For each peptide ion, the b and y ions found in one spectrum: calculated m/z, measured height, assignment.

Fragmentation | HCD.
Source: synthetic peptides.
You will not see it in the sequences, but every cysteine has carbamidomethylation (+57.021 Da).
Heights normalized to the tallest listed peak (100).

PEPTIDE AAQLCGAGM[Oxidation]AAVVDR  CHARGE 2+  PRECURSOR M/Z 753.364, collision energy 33
271.140[100] [b3]
962.472[89] [y10]
834.414[50] [y8]
175.119[44] [y1]
143.081[29] [b2]
389.214[28] [y3]
630.357[24] [y6]
384.224[23] [b4]
290.146[20] [y2]
488.283[19] [y4]
559.320[16] [y5]
905.451[16] [y9]
601.276[8] [b6]
777.392[7] [y7]
729.335[4] [b8]

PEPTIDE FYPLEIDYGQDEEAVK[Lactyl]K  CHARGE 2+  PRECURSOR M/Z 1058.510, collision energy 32
903.444[100] [y15^2]
1353.617[60] [y11]
347.229[60] [y2]
1075.527[54] [y9]
1238.590[46] [y10]
311.139[35] [b2]
1466.701[29] [y12]
517.334[23] [y4]
408.192[22] [b3]
147.113[20] [y1]
890.447[18] [y7]
1595.744[17] [y13]
446.297[14] [y3]
775.420[13] [y6]
650.318[13] [b5]
1018.505[13] [y8]
646.377[10] [y5]
1805.880[9] [y15]
985.457[7] [b16^2]
521.276[7] [b4]
1041.493[7] [b8]
798.375[7] [y13^2]
763.403[5] [b6]
1708.828[4] [y14]
984.975[3] [y16^2]
878.429[2] [b7]
1599.685[1] [b13]
509.756[1] [y8^2]
733.854[1] [y12^2]
619.799[1] [y10^2]
538.267[1] [y9^2]

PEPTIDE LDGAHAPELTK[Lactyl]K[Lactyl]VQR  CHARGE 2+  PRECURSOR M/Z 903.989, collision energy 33
1242.705[100] [y9]
175.119[36] [y1]
1313.742[29] [y10]
565.273[28] [b6]
494.236[20] [b5]
903.526[5] [y6]
1016.610[5] [y7]
286.140[4] [b3]
1450.801[4] [y11]
802.478[4] [y5]
789.934[3] [y13^2]
303.178[3] [y2]

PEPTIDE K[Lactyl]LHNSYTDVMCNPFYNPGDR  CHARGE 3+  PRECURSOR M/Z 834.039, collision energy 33
965.448[100] [y8]
1031.479[69] [b8]
1130.548[45] [b9]
444.220[43] [y4]
721.326[43] [y6]
516.243[36] [b8^2]
175.119[33] [y1]
558.263[32] [y5]
1079.490[29] [y9]
868.395[24] [y7]
1261.588[20] [b10]
483.227[16] [y8^2]
451.266[12] [b3]
815.405[11] [b6]
652.341[10] [b5]
565.309[8] [b4]
565.777[5] [b9^2]
916.452[5] [b7]
540.249[5] [y9^2]
347.167[3] [y3]
314.207[3] [b2]
408.206[3] [b6^2]
290.146[2] [y2]

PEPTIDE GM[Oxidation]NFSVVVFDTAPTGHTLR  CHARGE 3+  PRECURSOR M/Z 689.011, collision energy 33
781.432[100] [y7]
1215.612[42] [y11]
953.516[29] [y9]
1068.543[26] [y10]
205.064[26] [b2]
852.469[21] [y8]
1314.680[18] [y12]
391.219[17] [y7^2]
175.119[14] [y1]
319.107[14] [b3]
608.309[8] [y11^2]
684.379[7] [y6]
1413.749[7] [y13]
583.331[7] [y5]
466.175[7] [b4]
389.251[5] [y3]
426.738[4] [y8^2]
657.844[4] [y12^2]
707.378[3] [y13^2]
342.693[3] [y6^2]
526.310[3] [y4]
288.203[3] [y2]
800.428[3] [y15^2]
850.413[2] [b8]
751.344[2] [b7]

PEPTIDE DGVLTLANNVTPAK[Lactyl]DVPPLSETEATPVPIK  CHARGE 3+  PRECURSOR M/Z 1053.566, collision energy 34
739.909[100] [y14^2]
1478.810[86] [y14]
357.250[60] [y3]
1381.757[20] [y13]
147.113[17] [y1]
272.124[17] [b3]
997.531[17] [b10]
553.371[16] [y5]
1171.620[15] [y11]
898.463[10] [b9]
1098.579[9] [b11]
670.377[8] [b7]
955.546[8] [y9]
486.256[8] [b5]
654.419[8] [y6]
1284.705[7] [y12]
725.456[7] [y7]
1084.589[7] [y10]
599.340[5] [b6]
260.197[5] [y2]
691.382[5] [y13^2]
385.208[5] [b4]
854.498[3] [y8]
1266.669[3] [b13]
1692.905[3] [y16]
784.420[2] [b8]
456.318[2] [y4]

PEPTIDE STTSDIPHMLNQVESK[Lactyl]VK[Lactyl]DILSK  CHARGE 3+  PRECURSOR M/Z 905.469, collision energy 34
775.456[100] [y6]
874.524[85] [y7]
234.145[74] [y2]
1161.672[70] [y9]
1290.715[68] [y10]
347.229[51] [y3]
575.340[46] [y5]
147.113[45] [y1]
189.087[45] [b2]
460.313[40] [y4]
1325.615[34] [b12]
1074.641[26] [y8]
492.194[24] [b5]
1197.557[22] [b11]
1055.564[19] [y17^2]
970.430[16] [b9]
1640.758[15] [b15]
1424.684[15] [b13]
1389.784[14] [y11]
1083.514[14] [b10]
663.311[12] [b12^2]
1553.726[11] [b14]
1070.533[9] [b18^2]
605.278[9] [b6]
816.446[8] [y13^2]
1263.660[8] [y21^2]
777.367[7] [b14^2]

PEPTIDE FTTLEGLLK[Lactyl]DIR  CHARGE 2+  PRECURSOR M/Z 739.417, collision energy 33
886.536[100] [y7]
1015.578[87] [y8]
288.203[52] [y2]
1229.710[37] [y10]
1128.662[34] [y9]
716.430[33] [y5]
603.346[20] [y4]
175.119[18] [y1]
829.514[14] [y6]
403.230[11] [y3]
249.123[9] [b2]
350.171[6] [b3]
1330.758[4] [y11]
463.255[3] [b4]
652.361[2] [b11^2]
564.835[1] [y9^2]
649.319[1] [b6]
592.298[1] [b5]
508.293[1] [y8^2]